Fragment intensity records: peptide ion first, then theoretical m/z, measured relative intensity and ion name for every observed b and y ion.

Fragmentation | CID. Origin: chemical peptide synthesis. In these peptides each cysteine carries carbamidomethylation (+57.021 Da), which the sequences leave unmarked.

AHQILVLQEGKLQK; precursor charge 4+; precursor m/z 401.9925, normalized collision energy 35
138.089,1 [y2^2+] 147.113,1 [y1] 169.085,1 [b3^2+]
209.103,1 [b2] 225.627,1 [b4^2+] 275.171,1 [y2]
277.496,1 [y7^3+] 282.169,15 [b5^2+] 287.190,1 [y5^2+]
315.191,5 [y8^3+] 331.703,9 [b6^2+] 337.162,2 [b3]
348.213,13 [y9^3+] 351.711,1 [y6^2+] 385.908,3 [y10^3+]
388.245,4 [b7^2+] 388.255,4 [y3] 415.740,5 [y7^2+]
423.603,1 [y11^3+] 444.266,1 [b12^3+] 450.246,20 [b4]
452.274,1 [b8^2+] 466.289,1 [y12^3+] 472.282,24 [y8^2+]
511.975,1 [y13^3+] 516.795,1 [b9^2+] 521.816,100 [y9^2+]
545.306,10 [b10^2+] 563.330,7 [b5] 573.372,1 [y5]
578.358,3 [y10^2+] 609.354,1 [b11^2+] 662.398,1 [b6]
702.414,1 [y6] 775.482,1 [b7] 830.473,1 [y7]

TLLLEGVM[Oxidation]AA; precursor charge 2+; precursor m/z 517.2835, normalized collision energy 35
161.092,19 [y2] 215.139,14 [b2] 308.127,96 [y3]
328.223,32 [b3] 407.196,22 [y4] 441.307,66 [b4]
464.217,97 [y5] 570.350,73 [b5] 593.260,100 [y6]
627.371,10 [b6] 706.344,34 [y7] 726.440,81 [b7]
819.428,20 [y8] 873.475,81 [b8] 932.512,2 [y9]
944.512,27 [b9]

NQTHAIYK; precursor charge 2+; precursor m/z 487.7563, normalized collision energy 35
147.113,3 [y1] 241.111,2 [b4^2+] 243.109,32 [b2]
310.176,30 [y2] 316.182,2 [y5^2+] 333.172,3 [b6^2+]
344.156,6 [b3] 423.260,20 [y3] 430.735,25 [y7^2+]
481.215,57 [b4] 494.297,9 [y4] 552.253,15 [b5]
631.356,42 [y5] 665.337,32 [b6] 732.404,100 [y6]
828.400,21 [b7] 860.462,3 [y7]

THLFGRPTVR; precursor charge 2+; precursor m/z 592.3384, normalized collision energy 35
175.119,21 [y1] 239.114,100 [b2] 274.187,8 [y2]
278.648,1 [b5^2+] 343.209,1 [y6^2+] 352.198,76 [b3]
375.235,4 [y3] 405.224,1 [b7^2+] 416.743,15 [y7^2+]
472.288,80 [y4] 473.285,46 [y8^2+] 499.266,21 [b4]
505.283,22 [b9^2+] 541.815,38 [y9^2+] 556.288,13 [b5]
628.389,4 [y5] 685.410,17 [y6] 712.389,49 [b6]
809.442,3 [b7] 832.479,28 [y7] 910.489,9 [b8]
945.563,24 [y8] 1009.558,83 [b9]

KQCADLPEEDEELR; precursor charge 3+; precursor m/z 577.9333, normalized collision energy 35
175.119,2 [y1] 209.099,1 [b3^2+] 209.126,1 [y3^2+]
257.161,1 [b2] 273.648,1 [y4^2+] 288.203,6 [y2]
302.131,1 [b5^2+] 331.161,1 [y5^2+] 358.673,4 [b6^2+]
395.682,4 [y6^2+] 407.200,8 [b7^2+] 417.191,8 [b3]
417.246,8 [y3] 460.204,1 [y7^2+] 471.721,12 [b8^2+]
488.229,2 [b4] 508.730,100 [y8^2+] 536.242,14 [b9^2+]
546.288,8 [y4] 565.272,13 [y9^2+] 593.756,3 [b10^2+]
603.255,14 [b5] 622.786,2 [y10^2+] 658.277,6 [b11^2+]
658.304,6 [y11^2+] 661.315,20 [y5] 716.340,81 [b6]
722.798,7 [b12^2+] 738.320,3 [y12^2+] 779.341,9 [b13^2+]
790.358,16 [y6] 802.349,1 [y13^2+] 813.392,1 [b7]
919.400,8 [y7] 942.435,6 [b8] 1016.453,9 [y8]
1071.478,1 [b9] 1129.537,1 [y9] 1186.505,1 [b10]
1244.564,1 [y10] 1315.547,1 [b11] 1315.601,1 [y11]
1444.590,1 [b12]

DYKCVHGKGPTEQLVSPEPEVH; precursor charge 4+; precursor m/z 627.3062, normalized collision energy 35
192.598,1 [y3^2+] 241.124,1 [y4^2+] 255.145,3 [y2]
268.455,1 [b6^3+] 279.098,1 [b2] 284.115,1 [b4^2+]
287.462,1 [b7^3+] 305.645,1 [y5^2+] 330.160,1 [b8^3+]
354.172,32 [y6^2+] 384.188,1 [y3] 397.688,30 [y7^2+]
402.179,2 [b6^2+] 407.193,1 [b3] 415.201,1 [b11^3+]
430.690,1 [b7^2+] 447.222,5 [y8^2+] 458.215,1 [b12^3+]
481.241,20 [y4] 494.737,7 [b8^2+] 500.902,10 [b13^3+]
503.764,3 [y9^2+] 567.793,44 [y10^2+] 571.619,63 [b15^3+]
571.774,63 [b10^2+] 610.283,4 [y5] 614.311,2 [y17^3+]
632.314,1 [y11^2+] 632.981,1 [b17^3+] 666.292,2 [b5]
686.819,7 [b12^2+] 707.336,90 [y6] 708.346,36 [b19^3+]
731.365,1 [y13^2+] 743.376,2 [y20^3+] 750.849,16 [b13^2+]
751.360,16 [b20^3+] 759.875,1 [y14^2+] 784.383,4 [b21^3+]
794.368,100 [y7] 803.350,2 [b6] 807.391,54 [b14^2+]
823.923,1 [y15^2+] 856.925,64 [b15^2+] 893.436,22 [y8]
900.441,41 [b16^2+] 970.497,1 [y18^2+] 988.467,1 [b8]
1006.520,2 [y9] 1013.489,2 [b18^2+] 1045.488,1 [b9]
1134.579,1 [y10]

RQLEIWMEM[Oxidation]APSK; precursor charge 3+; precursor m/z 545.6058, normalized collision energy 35
234.145,3 [y2] 264.150,1 [b4^2+] 275.139,2 [y5^2+]
285.167,3 [b2] 320.692,4 [b5^2+] 331.198,39 [y3]
339.660,7 [y6^2+] 398.251,6 [b3] 402.235,23 [y4]
405.180,44 [y7^2+] 479.252,79 [b7^2+] 498.220,60 [y8^2+]
527.294,73 [b4] 549.270,1 [y5] 554.762,5 [y9^2+]
617.291,34 [b9^2+] 619.283,3 [y10^2+] 640.378,71 [b5]
652.810,60 [b10^2+] 675.825,2 [y11^2+] 678.313,100 [y6]
701.336,11 [b11^2+] 744.852,15 [b12^2+] 809.353,61 [y7]
826.457,40 [b6] 957.497,9 [b7] 995.432,7 [y8]
1086.540,1 [b8] 1108.517,1 [y9] 1304.613,1 [b10]

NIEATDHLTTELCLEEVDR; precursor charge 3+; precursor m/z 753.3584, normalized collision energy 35
228.134,5 [b2] 290.146,16 [y2] 324.153,2 [y5^2+]
357.177,8 [b3] 389.214,20 [y3] 391.177,3 [b7^2+]
428.214,3 [b4] 447.719,10 [b8^2+] 460.711,19 [y7^2+]
498.243,8 [b9^2+] 517.253,15 [y8^2+] 518.257,44 [y4]
529.262,7 [b5] 548.767,7 [b10^2+] 581.774,14 [y9^2+]
613.288,45 [b11^2+] 632.298,13 [y10^2+] 644.289,20 [b6]
647.299,81 [y5] 669.830,53 [b12^2+] 739.364,34 [y12^2+]
749.846,1 [b13^2+] 760.384,54 [y6] 781.348,6 [b7]
806.388,38 [b14^2+] 807.893,14 [y13^2+] 865.407,17 [y14^2+]
870.909,67 [b15^2+] 894.432,10 [b8] 920.414,71 [y7]
935.430,50 [b16^2+] 951.449,42 [y16^2+] 984.965,56 [b17^2+]
995.479,29 [b9] 1015.970,100 [y17^2+] 1033.498,18 [y8]
1042.478,26 [b18^2+] 1072.512,8 [y18^2+] 1096.527,11 [b10]
1162.541,9 [y9] 1225.570,21 [b11] 1263.589,7 [y10]
1338.654,15 [b12] 1364.636,1 [y11] 1498.684,1 [b13]
1611.768,1 [b14]

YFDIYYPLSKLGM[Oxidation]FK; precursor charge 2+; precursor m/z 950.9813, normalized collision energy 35
294.181,1 [y2] 311.139,2 [b2] 413.728,1 [y7^2+]
426.166,22 [b3] 441.217,1 [y3] 470.270,1 [y8^2+]
498.238,4 [y4] 518.797,4 [y9^2+] 539.250,6 [b4]
600.328,4 [y10^2+] 611.322,5 [y5] 681.860,5 [y11^2+]
702.313,13 [b5] 702.366,13 [b11^2+] 730.877,1 [b12^2+]
738.402,17 [y12^2+] 739.417,5 [y6] 795.915,16 [y13^2+]
804.394,2 [b13^2+] 826.449,8 [y7] 865.377,15 [b6]
869.450,6 [y14^2+] 877.929,1 [b14^2+] 939.533,3 [y8]
962.429,1 [b7] 1036.586,100 [y9] 1075.514,1 [b8]
1162.546,1 [b9] 1199.649,48 [y10] 1290.641,1 [b10]
1362.713,31 [y11] 1403.725,4 [b11] 1460.746,1 [b12]
1475.797,2 [y12] 1590.824,3 [y13] 1607.781,2 [b13]
1737.892,1 [y14] 1754.850,1 [b14]

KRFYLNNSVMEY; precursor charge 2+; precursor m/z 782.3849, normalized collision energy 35
285.203,1 [b2] 311.124,4 [y2] 432.272,2 [b3]
442.164,7 [y3] 468.756,3 [b7^2+] 512.272,3 [b8^2+]
541.233,3 [y4] 561.806,8 [b9^2+] 595.335,7 [b4]
627.327,22 [b10^2+] 628.265,1 [y5] 691.848,100 [b11^2+]
708.419,11 [b5] 718.337,1 [y11^2+] 742.308,2 [y6]
822.462,6 [b6] 856.351,1 [y7] 936.505,7 [b7]
969.435,2 [y8] 1023.537,5 [b8] 1122.605,33 [b9]
1132.498,1 [y9] 1253.646,12 [b10] 1279.566,1 [y10]
1382.688,1 [b11] 1435.667,3 [y11]

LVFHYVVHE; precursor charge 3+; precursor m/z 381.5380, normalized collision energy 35
143.063,1 [y2^2+] 148.060,1 [y1] 213.160,16 [b2]
242.132,1 [y4^2+] 249.147,1 [b4^2+] 285.119,5 [y2]
323.663,2 [y5^2+] 330.679,1 [b5^2+] 360.228,1 [b3]
384.188,1 [y3] 392.193,6 [y6^2+] 465.727,100 [y7^2+]
483.256,2 [y4] 497.287,1 [b4] 498.277,4 [b8^2+]
515.261,23 [y8^2+] 646.320,6 [y5] 660.350,1 [b5]
759.419,1 [b6] 783.378,1 [y6] 858.487,1 [b7]
930.447,1 [y7]

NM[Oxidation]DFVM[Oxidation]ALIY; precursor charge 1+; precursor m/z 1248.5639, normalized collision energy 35
377.113,1 [b3] 408.249,1 [y3] 479.286,1 [y4]
524.181,1 [b4] 623.249,2 [b5] 626.322,2 [y5]
725.390,1 [y6] 770.285,5 [b6] 841.322,9 [b7]
872.459,2 [y7] 954.406,42 [b8] 987.486,1 [y8]
1067.490,100 [b9] 1134.521,1 [y9]

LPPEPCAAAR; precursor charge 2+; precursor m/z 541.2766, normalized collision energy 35
175.119,1 [y1] 211.144,14 [b2] 246.156,1 [y2]
308.197,1 [b3] 317.193,1 [y3] 323.160,2 [y6^2+]
387.682,1 [y7^2+] 388.230,1 [y4] 436.208,39 [y8^2+]
437.239,11 [b4] 484.735,100 [y9^2+] 534.292,1 [b5]
548.261,1 [y5] 645.314,24 [y6] 694.323,1 [b6]
765.360,1 [b7] 774.356,3 [y7] 836.397,1 [b8]
871.409,96 [y8] 907.434,1 [b9] 968.462,1 [y9]